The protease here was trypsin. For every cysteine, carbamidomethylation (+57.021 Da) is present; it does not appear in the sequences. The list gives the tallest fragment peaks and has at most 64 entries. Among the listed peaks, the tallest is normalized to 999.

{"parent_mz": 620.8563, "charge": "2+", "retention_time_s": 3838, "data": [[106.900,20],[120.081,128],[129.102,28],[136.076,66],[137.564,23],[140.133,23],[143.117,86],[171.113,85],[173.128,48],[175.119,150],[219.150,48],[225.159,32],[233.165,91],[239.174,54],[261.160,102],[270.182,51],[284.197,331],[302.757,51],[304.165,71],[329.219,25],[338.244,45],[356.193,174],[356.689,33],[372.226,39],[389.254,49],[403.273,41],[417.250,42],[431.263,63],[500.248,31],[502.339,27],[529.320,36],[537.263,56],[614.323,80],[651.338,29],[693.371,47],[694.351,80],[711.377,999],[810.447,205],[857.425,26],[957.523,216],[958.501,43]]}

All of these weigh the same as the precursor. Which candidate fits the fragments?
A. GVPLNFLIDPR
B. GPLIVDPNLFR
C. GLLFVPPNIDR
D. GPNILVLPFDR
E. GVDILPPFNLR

C, namely GLLFVPPNIDR.

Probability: 99%
What each peak is: 175.12 is y1 +R, 614.32 is y5, 711.38 is y6 +P, 356.19 is y6^2, 810.45 is y7 +V, 957.52 is y8 +F, 171.11 is b2 +GL, 284.20 is b3 +L, 431.26 is b4 +F, 500.25 is y4-NH3, 693.37 is y6-H2O, 694.35 is y6-NH3, 143.12 is a2, 403.27 is a4, 233.17 is internal-LF-CO, 261.16 is internal-LF, 537.26 is internal-PPNID, 120.08 is Imm-F